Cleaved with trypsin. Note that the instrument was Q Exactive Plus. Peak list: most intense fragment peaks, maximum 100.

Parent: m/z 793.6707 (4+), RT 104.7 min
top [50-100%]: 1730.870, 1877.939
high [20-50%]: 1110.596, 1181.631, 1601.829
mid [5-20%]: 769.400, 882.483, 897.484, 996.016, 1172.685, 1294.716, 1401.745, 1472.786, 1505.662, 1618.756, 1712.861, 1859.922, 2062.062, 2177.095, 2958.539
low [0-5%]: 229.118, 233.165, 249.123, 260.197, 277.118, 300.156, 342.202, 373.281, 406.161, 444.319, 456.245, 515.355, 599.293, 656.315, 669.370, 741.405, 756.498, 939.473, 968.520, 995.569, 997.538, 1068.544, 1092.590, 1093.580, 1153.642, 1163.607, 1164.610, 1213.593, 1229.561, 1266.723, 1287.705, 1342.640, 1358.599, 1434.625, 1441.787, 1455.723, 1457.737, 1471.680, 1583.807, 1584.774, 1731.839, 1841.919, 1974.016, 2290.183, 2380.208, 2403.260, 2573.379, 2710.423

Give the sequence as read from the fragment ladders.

The precursor's neutral mass is 3170.654 Da, given m/z 793.6707 and charge 4+.

y fragments, read from the C-terminus, starting with one water and one proton (19.018):
y2 260.197: +241.179 = a gap (could be K + L/I, in either order)
y3 373.281: +113.084 = L/I
y4 444.319: +71.038 = A
y5 515.355: +71.036 = A
y? 1172.685: +657.330 = an unresolved gap
y? 1287.705: +115.020 = D
y? 1401.745: +114.040 = N
y? 1472.786: +71.041 = A
y? 1601.829: +129.043 = E
y? 1730.870: +129.041 = E
y? 1877.939: +147.069 = F
y? 2062.062: +184.123 = a gap (could be A + L/I, in either order)
y? 2177.095: +115.033 = D
y? 2290.183: +113.088 = L/I
y? 2403.260: +113.077 = L/I
y? 2573.379: +170.119 = a gap (could be A + V, or G + L/I, in either order)
y? 2710.423: +137.044 = H
y? 2958.539: +248.116 = a gap (could be F + T, in either order)
Interval from the last y ion to the full peptide (MH+): 213.12 = a gap (could be G + R, or N + V, in either order)

For the b series, read from the N-terminus and start from a proton (1.007):
b? 599.293: +598.286 = an unresolved gap
b? 656.315: +57.022 = G
b? 769.400: +113.085 = L/I
b? 882.483: +113.083 = L/I
b? 995.569: +113.086 = L/I
b? 1110.596: +115.027 = D
b? 1181.631: +71.035 = A
b? 1294.716: +113.085 = L/I
b? 1441.787: +147.071 = F

These singly charged ions give only part of the sequence: [gap 213.12][gap 248.116]HGLLLDALFEEAND[gap 657.330]AAL[gap 241.179]. Read L as L or I.

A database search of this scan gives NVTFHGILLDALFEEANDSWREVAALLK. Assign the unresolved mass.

NV accounts for the 213.12 gap (calc. 213.111).
TF accounts for the 248.116 gap (calc. 248.116).
SWREV accounts for the 657.330 gap (calc. 657.323).
LK accounts for the 241.179 gap (calc. 241.179).
Peptide mass: 3170.640 Da (calculated).

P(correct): 0.99
Annotated peaks:
229.118	internal LD
249.123	internal TF
260.197	y2
277.118	internal FE
300.156	internal LDA
342.202	internal LLD
373.281	y3
406.161	internal FEE
444.319	y4
515.355	y5
599.293	b5
656.315	b6
741.405	a7
769.400	b7
882.483	b8
939.473	y16(2+)
995.569	b9
996.016	y17(2+)
1092.590	b10-18
1110.596	b10
1153.642	a11
1164.610	b11-17
1172.685	y10
1181.631	b11
1266.723	a12
1287.705	y11
1294.716	b12
1401.745	y12
1441.787	b13
1472.786	y13
1583.807	y14-18
1601.829	y14
1712.861	y15-18
1730.870	y15
1859.922	y16-18
1877.939	y16
2062.062	y18
2177.095	y19
2290.183	y20
2403.260	y21
2573.379	y23
2710.423	y24
2958.539	y26